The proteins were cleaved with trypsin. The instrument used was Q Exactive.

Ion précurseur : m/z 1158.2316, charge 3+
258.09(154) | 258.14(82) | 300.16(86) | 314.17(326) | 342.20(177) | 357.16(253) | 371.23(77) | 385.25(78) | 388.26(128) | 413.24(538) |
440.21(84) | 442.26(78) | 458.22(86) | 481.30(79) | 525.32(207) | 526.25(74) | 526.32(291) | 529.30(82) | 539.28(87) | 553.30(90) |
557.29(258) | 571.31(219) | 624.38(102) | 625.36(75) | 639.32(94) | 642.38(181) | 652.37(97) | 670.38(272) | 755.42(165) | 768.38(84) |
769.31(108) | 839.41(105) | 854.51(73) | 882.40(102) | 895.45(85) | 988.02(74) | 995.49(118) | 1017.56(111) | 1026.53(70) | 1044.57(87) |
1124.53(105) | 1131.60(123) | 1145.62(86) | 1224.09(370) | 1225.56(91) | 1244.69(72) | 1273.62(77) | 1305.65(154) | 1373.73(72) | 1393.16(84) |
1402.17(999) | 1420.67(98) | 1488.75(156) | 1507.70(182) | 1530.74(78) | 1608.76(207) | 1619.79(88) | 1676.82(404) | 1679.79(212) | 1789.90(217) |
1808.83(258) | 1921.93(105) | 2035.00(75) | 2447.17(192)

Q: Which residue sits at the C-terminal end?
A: Lysine (K)

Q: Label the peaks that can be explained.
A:
258.09	internal PC[+57.0215]
258.14	internal SGL
300.16	internal AEV
314.17	b3+
357.16	internal PC[+57.0215]V
371.23	y4-NH3+
385.25	a4+
388.26	y4+
413.24	b4+
525.32	y5+
526.25	internal PAEDL
529.30	a6+
539.28	b6-H2O+
557.29	b6+
624.38	y6+
642.38	a7+
652.37	b7-H2O+
670.38	b7+
755.42	y7+
1017.56	y9+
1026.53	b10+
1145.62	y11+
1224.09	y23++
1273.62	y24++
1305.65	y12+
1393.16	y26-H2O++
1402.17	y26++
1420.67	y13+
1507.70	y14+
1530.74	y29++
1608.76	y15+
1679.79	y16+
1808.83	y17+
1921.93	y18+
2035.00	y19+
2447.17	y23+

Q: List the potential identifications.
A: {"LAEVSGLPC[+57.0215]VPAEDLIEATSDC[+57.0215]GAYVMVHGALK": "very strong"}
Further peaks fit a co-eluting peptide: DIIAILGMDELSEDDKLVVAR [z=2] - b3+ 342.20, b5+ 526.32, y9+ 1044.57, y10+ 1131.60, y11+ 1244.69, y12+ 1373.73, y13+ 1488.75, y14+ 1619.79, y15+ 1676.82, y16+ 1789.90